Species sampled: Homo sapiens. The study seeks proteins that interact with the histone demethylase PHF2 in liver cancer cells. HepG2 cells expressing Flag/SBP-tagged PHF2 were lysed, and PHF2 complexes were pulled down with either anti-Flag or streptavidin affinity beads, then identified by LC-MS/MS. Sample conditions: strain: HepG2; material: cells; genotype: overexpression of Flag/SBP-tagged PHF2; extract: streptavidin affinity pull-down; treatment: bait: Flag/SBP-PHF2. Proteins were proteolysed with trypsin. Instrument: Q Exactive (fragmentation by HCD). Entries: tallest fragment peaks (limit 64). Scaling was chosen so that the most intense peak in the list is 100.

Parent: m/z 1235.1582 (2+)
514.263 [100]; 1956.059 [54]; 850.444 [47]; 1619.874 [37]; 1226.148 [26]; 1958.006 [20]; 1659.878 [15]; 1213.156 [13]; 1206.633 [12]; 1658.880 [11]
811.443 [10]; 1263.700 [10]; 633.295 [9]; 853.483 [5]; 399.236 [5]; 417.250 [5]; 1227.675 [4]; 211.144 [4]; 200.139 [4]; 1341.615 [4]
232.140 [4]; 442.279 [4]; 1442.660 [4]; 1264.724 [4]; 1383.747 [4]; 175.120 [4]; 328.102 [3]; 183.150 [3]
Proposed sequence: [Formyl]-TLRDPSLPLLELQDIMTSVSGR [40%] or none of these [60%]
Precursor neutral mass: 2468.302 Da
Labelled peaks: 175.120 is y(1)+ | 183.150 is internal-LP-CO | 211.144 is internal-LP | 232.140 is y(2)+ | 399.236 is b(3)+ | 514.263 is b(4)+ | 811.443 is b(7)+ | 850.444 is y(8)+ | 1206.633 is y(11)+ | 1226.148 is precursor-H2O++ | 1263.700 is b(11)+ | 1619.874 is b(14)+ | 1658.880 is y(15)+ | 1659.878 is y(15)+ iso1 | 1956.059 is y(18)+